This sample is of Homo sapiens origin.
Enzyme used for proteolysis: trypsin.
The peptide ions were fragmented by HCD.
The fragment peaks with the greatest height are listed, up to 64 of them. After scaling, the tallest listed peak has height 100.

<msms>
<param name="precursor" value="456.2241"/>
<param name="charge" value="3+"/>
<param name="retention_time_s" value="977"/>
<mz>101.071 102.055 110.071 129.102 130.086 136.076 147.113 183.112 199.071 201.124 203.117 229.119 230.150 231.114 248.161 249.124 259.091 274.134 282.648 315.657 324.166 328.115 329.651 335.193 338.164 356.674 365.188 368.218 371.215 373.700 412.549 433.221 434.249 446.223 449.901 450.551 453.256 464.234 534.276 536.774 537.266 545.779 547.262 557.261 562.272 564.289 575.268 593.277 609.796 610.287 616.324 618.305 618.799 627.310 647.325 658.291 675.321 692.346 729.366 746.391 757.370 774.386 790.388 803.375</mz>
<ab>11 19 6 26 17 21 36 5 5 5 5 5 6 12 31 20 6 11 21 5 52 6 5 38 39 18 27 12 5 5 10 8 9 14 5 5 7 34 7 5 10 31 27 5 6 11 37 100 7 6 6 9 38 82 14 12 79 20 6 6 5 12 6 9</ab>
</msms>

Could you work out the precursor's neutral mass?
The value is 1365.650 Da, the product of (m/z − 1.00728) and 3.

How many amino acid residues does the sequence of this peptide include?
It contains 11 residues.

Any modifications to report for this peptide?
Yes, specifically acetylation on the N-terminus.

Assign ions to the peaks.
147.113 (y1), 248.161 (y2), 335.193 (y3), 464.234 (y4), 593.277 (y5), 692.346 (y6), 545.779 (y9(2+)), 627.310 (y10(2+)), 433.221 (b3), 547.262 (b4), 274.134 (b4(2+)), 675.321 (b5), 338.164 (b5(2+)), 774.386 (b6), 129.102 (y1-H2O), 130.086 (y1-NH3), 230.150 (y2-H2O), 446.223 (y4-H2O), 575.268 (y5-H2O), 803.375 (y7-NH3), 536.774 (y9-H2O(2+)), 537.266 (y9-NH3(2+)), 618.305 (y10-H2O(2+)), 618.799 (y10-NH3(2+)), 658.291 (b5-NH3), 329.651 (b5-NH3(2+)), 757.370 (b6-NH3), 249.124 (a2), 647.325 (a5), 746.391 (a6), 450.551 (prec-NH3(3+)), 201.124 (int. VE-CO), 229.119 (int. VE), 259.091 (int. EE), 562.272 (int. YRNQ), 101.071 (imm. Q), 102.055 (imm. E), 136.076 (imm. Y)

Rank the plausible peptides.
[Acetyl]-AYRNQVEESTK, probability 0.99

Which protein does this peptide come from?
Sarcolemmal membrane-associated protein (SLMAP, Q14BN4), residues 533 to 543.

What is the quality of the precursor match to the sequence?
Compared with the calculated m/z (456.2248), the error amounts to -1.5 ppm.